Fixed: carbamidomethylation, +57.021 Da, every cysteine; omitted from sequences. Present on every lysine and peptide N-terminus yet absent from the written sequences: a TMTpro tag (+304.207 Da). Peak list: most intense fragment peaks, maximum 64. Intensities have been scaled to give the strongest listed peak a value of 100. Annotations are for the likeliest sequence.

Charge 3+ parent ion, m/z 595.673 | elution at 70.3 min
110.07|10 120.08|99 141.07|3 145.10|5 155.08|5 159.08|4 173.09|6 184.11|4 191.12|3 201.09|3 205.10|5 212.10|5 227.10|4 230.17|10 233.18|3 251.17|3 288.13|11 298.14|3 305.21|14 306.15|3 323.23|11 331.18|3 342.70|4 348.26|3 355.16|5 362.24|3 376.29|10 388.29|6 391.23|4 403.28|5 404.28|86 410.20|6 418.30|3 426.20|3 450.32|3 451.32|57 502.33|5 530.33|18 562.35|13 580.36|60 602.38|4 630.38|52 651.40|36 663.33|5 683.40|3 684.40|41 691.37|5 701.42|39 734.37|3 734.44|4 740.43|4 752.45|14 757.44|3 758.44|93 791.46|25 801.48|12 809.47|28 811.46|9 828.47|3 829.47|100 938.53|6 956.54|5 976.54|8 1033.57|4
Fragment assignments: 120.08: imm. F | 141.07: internal GT-H2O | 145.10: internal TA-CO | 155.08: internal TA-H2O | 159.08: internal GT | 173.09: internal TA | 201.09: internal EA | 205.10: internal FG | 227.10: internal PE | 288.13: internal FGT-H2O | 298.14: internal PEA | 305.21: whole tag | 306.15: internal FGT | 355.16: internal PEAG | 376.29: a1 | 404.28: b1 | 426.20: internal PEAGA | 451.32: y1 | 562.35: y2-H2O | 580.36: y2 | 602.38: a3 | 630.38: b3 | 651.40: y3 | 683.40: b4-H2O | 691.37: y11²⁺ | 701.42: b4 | 734.44: y4-H2O | 740.43: b5-H2O | 752.45: y4 | 758.44: b5 | 791.46: y5-H2O | 801.48: a6 | 809.47: y5 | 811.46: b6-H2O | 829.47: b6 | 938.53: y6-H2O | 956.54: y6 | 976.54: b7 | 1033.57: b8
Proposed peptide: VPEAGAFGTAEK
Match probability: 99%
Other candidates: none close
Formula: C68[13C]14H131N15[15N]4O24
Backbone bonds with an ion: 10 of 11
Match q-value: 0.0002
Protein match: TNFAIP3-interacting protein 1 (Tnip1, A6HEJ9)
Residues: 305-316
Taxon: Rattus norvegicus

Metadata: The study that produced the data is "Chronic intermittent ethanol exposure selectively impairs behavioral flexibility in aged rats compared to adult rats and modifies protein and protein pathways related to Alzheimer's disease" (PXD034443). Source species: Rattus norvegicus. Recorded for this sample: material: hippocampus; time: young adult (8 weeks old at start); tmt mix: ethanol gavage and water gavage rats; fraction: 1. Cleavage enzyme: trypsin. The instrument was Q Exactive HF.